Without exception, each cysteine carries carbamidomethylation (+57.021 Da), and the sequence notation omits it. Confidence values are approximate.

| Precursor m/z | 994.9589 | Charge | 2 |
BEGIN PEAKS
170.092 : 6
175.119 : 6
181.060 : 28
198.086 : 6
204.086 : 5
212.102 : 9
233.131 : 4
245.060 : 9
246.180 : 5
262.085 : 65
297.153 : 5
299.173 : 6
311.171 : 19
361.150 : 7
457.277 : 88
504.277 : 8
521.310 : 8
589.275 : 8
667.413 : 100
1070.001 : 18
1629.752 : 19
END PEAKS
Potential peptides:
- NM(+15.99)VDDSGTDEEIPLPNVK 90%
Mods: oxidation on M2; Formula: C82H133N21O34S; Calculated mass: 1987.9045 Da; Precursor mass error: -0.6 ppm; Backbone bonds with an ion: 5 of 17; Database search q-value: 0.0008; Residues the ladder does not order: N1-M2, D4-I12, P13-L14, P15-N16, V17-K18
Interpreted peaks:
  246.180 y2
  457.277 y4
  667.413 y6
  262.085 b2
  361.150 b3
  198.086 b2-CH4SO
  245.060 b2-NH3
  297.153 b3-CH4SO
  212.102 int PN
  311.171 int PNV
  521.310 int PLPNV

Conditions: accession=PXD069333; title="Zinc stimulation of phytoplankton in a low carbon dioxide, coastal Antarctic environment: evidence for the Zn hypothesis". Digestion: trypsin. Analysis was carried out on Orbitrap Fusion.